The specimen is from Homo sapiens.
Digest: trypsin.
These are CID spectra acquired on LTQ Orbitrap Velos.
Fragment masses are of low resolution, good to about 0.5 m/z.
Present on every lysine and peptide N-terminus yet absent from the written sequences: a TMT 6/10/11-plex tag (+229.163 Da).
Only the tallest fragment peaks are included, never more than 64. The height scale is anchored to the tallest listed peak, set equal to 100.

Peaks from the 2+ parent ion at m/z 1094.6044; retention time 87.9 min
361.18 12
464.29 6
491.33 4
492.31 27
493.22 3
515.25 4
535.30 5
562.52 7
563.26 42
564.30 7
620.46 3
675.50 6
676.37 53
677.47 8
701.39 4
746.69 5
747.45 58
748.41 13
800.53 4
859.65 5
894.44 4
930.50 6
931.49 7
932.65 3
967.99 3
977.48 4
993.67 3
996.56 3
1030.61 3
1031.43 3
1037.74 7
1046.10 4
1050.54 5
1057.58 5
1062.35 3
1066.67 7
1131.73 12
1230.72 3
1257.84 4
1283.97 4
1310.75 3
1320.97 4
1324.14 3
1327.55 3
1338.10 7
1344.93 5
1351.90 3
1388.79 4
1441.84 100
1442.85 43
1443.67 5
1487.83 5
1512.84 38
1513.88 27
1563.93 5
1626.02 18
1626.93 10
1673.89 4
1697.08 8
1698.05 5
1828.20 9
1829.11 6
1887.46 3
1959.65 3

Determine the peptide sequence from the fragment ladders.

Taking the precursor at m/z 1094.6044 with its charge of 2+, we get a neutral mass of 2187.194 Da.

Reading the y ions from the C-terminus, with water plus a proton (19.018) as the start:
y ion 515.25: +496.23 = residues left unassigned
y ion 701.39: +186.14 = maybe W, or A + D, or E + G, or S + V; order not shown
y ion 800.53: +99.14 = V
y ion 931.49: +130.96 = M
y ion 1030.61: +99.12 = V
y ion 1131.73: +101.12 = T
y ion 1230.72: +98.99 = V
y ion 1344.93: +114.21 = N
y ion 1441.84: +96.91 = P
y ion 1512.84: +71.00 = A
y ion 1626.02: +113.18 = L/I
y ion 1697.08: +71.06 = A
y ion 1828.20: +131.12 = M
End of the y ladder to MH+: 360.00 = M with the terminal +229.16

Series: b; read from: N-terminus; start: a proton (1.007):
b1 361.18: +360.17 = M with the terminal +229.16
b2 492.31: +131.13 = M
b3 563.26: +70.95 = A
b4 676.37: +113.11 = L/I
b5 747.45: +71.08 = A
b ion 1057.58: +310.13 = maybe F + Y, or M(+15.99) + Y; order not shown
b ion 1257.84: +200.26 = maybe A + E, or C + P, or L/I + S, or T + V; order not shown
b ion 1388.79: +130.95 = M
b ion 1487.83: +99.04 = V
b ion 1673.89: +186.06 = maybe W, or A + D, or E + G, or S + V; order not shown
The last b ion falls 496.30 short of MH+ minus water, which corresponds to residues left unassigned

Sequence with mass gaps: MMALAPNVTVMV[186.06 Da][496.23 Da]. Leu and Ile weigh the same, so both are written L.

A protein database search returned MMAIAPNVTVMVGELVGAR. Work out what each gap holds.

- GE: calculated 186.064, observed 186.06
- LVGAR: calculated 496.312, observed 496.23
Total: 2187.178 Da calculated, 2187.194 Da from the precursor.

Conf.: high, 90%
Marked peaks: 361.18 [b1]; 464.29 [a2]; 492.31 [b2]; 493.22 [b2 iso1]; 515.25 [y5]; 535.30 [a3]; 563.26 [b3]; 564.30 [b3 iso1]; 676.37 [b4]; 677.47 [b4 iso1]; 701.39 [y7]; 747.45 [b5]; 748.41 [b5 iso1]; 800.53 [y8]; 930.50 [a7]; 931.49 [y9]; 932.65 [y9 iso1]; 1030.61 [y10]; 1057.58 [b8]; 1131.73 [y11]; 1230.72 [y12]; 1257.84 [b10]; 1344.93 [y13]; 1388.79 [b11]; 1441.84 [y14]; 1442.85 [y14 iso1]; 1487.83 [b12]; 1512.84 [y15]; 1513.88 [y15 iso1]; 1626.02 [y16]; 1626.93 [y16 iso1]; 1673.89 [b14]; 1697.08 [y17]; 1698.05 [y17 iso1]; 1828.20 [y18]; 1829.11 [y18 iso1]